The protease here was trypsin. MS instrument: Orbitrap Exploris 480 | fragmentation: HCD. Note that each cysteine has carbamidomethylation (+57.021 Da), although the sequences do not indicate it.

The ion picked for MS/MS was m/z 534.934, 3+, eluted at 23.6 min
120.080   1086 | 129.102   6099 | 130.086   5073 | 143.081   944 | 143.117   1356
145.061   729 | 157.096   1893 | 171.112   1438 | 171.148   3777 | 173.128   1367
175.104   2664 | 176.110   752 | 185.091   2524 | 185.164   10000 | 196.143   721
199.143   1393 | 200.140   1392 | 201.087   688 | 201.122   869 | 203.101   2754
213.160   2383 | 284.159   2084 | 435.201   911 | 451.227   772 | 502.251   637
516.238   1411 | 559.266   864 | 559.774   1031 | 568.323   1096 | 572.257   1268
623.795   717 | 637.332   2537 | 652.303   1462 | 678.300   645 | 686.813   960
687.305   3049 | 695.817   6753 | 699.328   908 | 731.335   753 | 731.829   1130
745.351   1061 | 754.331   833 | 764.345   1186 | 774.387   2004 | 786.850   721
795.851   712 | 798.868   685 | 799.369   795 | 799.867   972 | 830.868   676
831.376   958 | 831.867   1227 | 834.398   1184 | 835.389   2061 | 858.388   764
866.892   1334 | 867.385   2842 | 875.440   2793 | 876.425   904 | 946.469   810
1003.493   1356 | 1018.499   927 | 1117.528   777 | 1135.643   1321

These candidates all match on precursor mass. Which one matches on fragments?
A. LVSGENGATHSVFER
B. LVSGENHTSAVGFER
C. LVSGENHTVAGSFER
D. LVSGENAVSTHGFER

Best fit: A

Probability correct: 99%
Peak labels:
120.080 → Imm-F
185.164 → a2
213.160 → b2
435.201 → y12(3+)
451.227 → y3
502.251 → y9(2+)
559.266 → y10(2+)
623.795 → y11(2+)
637.332 → y5
652.303 → y12(2+)
686.813 → y13-18(2+)
687.305 → y13-17(2+)
695.817 → y13(2+)
745.351 → y14(2+)
774.387 → y6
875.440 → y7
946.469 → y8
1003.493 → y9
1117.528 → y10